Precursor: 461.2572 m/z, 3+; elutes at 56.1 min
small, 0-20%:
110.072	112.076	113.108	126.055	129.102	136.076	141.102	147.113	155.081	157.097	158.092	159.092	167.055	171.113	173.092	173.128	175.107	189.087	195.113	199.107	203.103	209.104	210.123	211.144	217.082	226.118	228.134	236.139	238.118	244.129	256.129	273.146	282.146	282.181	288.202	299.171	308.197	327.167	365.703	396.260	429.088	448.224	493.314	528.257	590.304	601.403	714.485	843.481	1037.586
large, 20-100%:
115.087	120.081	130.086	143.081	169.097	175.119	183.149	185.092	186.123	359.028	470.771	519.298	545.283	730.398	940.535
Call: AATTPPIK(+57.02)PSWR
Conf.: very likely, 90%
Modified residues: carbamidomethylation on K8
Molecular formula: C63H100N18O17
Share of listed intensity explained: 69%
Cleavages seen: 8 of 11
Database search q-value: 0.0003
Matched peaks: [(115.087, "a2"), (143.081, "b2"), (155.081, "int(AT-H2O)"), (157.097, "int(PS-CO)"), (158.092, "y1-NH3"), (159.092, "immonium W"), (171.113, "int(TP-CO)"), (173.092, "int(AT)"), (175.107, "int(TT-CO)"), (175.119, "y1"), (183.149, "int(PI-CO)"), (185.092, "int(PS)"), (195.113, "int(PP)"), (199.107, "int(TP)"), (203.103, "int(TT)"), (211.144, "int(PI)"), (226.118, "b3-H2O"), (244.129, "b3"), (273.146, "y4 2+"), (308.197, "int(PPI)"), (327.167, "b4-H2O"), (365.703, "y5 2+"), (396.260, "int(PIK(+57.02))"), (470.771, "y7 2+"), (493.314, "int(PPIK(+57.02))"), (519.298, "y8 2+"), (528.257, "y4-NH3"), (545.283, "y4"), (730.398, "y5"), (843.481, "y6"), (940.535, "y7"), (1037.586, "y8")]

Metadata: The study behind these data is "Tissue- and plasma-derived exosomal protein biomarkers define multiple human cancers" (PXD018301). Organisms in this study: Homo sapiens and Mus musculus. The sample: strain: Pan02 (pancreatic cancer cell line); material: exosomes from cell culture supernatant; extract: sequential ultracentrifugation, tryptic digest. For digestion, trypsin was used. Fragmentation = HCD.